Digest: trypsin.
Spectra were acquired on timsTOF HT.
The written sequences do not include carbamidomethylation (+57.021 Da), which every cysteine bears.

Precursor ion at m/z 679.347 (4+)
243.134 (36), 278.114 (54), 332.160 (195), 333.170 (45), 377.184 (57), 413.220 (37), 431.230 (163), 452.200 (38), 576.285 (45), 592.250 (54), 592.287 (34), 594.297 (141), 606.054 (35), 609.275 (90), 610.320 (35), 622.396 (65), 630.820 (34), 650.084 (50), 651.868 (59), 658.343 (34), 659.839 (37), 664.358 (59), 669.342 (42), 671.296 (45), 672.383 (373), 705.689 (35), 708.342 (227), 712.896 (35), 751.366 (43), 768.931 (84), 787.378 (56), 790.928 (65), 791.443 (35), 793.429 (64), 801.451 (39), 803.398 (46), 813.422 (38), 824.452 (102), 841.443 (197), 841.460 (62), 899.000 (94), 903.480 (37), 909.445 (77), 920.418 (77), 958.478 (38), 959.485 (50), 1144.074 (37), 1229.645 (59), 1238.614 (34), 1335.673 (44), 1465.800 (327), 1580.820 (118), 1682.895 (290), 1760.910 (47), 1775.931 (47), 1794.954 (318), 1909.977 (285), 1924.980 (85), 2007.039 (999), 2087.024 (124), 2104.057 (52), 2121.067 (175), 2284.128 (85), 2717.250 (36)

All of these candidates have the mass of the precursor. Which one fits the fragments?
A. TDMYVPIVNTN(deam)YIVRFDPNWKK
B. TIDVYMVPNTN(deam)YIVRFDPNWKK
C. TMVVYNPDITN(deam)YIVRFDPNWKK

Candidate C. The counts of b and y ions that match are 6 for A, 7 for B and 16 for C.

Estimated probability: 99%
Marked peaks:
* 2007.039 = y16
* 672.383 = y5
* 1465.800 = y11
* 1794.954 = y14
* 1909.977 = y15
* 708.342 = b6
* 841.443 = y13++
* 332.160 = b3
* 2121.067 = y17
* 431.230 = b4
* 594.297 = b5
* 1580.820 = y12
* 2284.128 = y18
* 920.418 = b8
* 790.928 = y12++
* 651.868 = y10++
* 377.184 = internal VYN
* 787.378 = b7-H2O
* 278.114 = internal YN
* 2104.057 = y17-NH3
* 576.285 = b5-H2O
* 413.220 = b4-H2O